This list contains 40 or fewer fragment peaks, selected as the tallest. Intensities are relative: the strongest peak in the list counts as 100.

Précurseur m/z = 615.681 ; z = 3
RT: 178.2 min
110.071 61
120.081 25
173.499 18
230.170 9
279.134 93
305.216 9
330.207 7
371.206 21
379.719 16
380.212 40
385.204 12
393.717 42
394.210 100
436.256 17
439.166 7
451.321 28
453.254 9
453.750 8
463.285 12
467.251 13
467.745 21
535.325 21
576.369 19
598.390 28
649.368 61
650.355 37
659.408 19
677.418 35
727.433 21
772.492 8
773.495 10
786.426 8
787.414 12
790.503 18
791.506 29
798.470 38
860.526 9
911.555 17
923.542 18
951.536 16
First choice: [TMTpro]-MVN[Deamidated]HFIAEFK[TMTpro] [75%] or [TMTpro]-MVNHFIAEFK[TMTpro] with an M+1 precursor [20%]
The extra dalton could be deamidation or an isotope peak.
Source protein: Heat shock cognate 71 kDa protein (Hspa8, P63017) | Residues: 237-246 | Observed mass: 1844.021 Da
Marked peaks (best match): 110.071 imm. H, 120.081 imm. F, 305.216 tag ion, 385.204 b_4-H2O^2, 394.210 b_4^2, 436.256 b_1, 451.321 y_1, 467.745 b_5^2, 535.325 b_2, 598.390 y_2, 650.355 b_3, 727.433 y_3, 787.414 b_4, 798.470 y_4, 911.555 y_5

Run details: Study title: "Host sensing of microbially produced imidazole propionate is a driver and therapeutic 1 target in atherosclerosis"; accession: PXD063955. The sample is from Mus musculus. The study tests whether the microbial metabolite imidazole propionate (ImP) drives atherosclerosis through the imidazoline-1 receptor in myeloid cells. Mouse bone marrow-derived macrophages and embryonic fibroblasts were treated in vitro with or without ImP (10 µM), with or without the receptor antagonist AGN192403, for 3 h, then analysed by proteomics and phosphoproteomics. The peptides result from digestion with trypsin. The peptide ions were fragmented by HCD; the mass spectrometer was Orbitrap Fusion.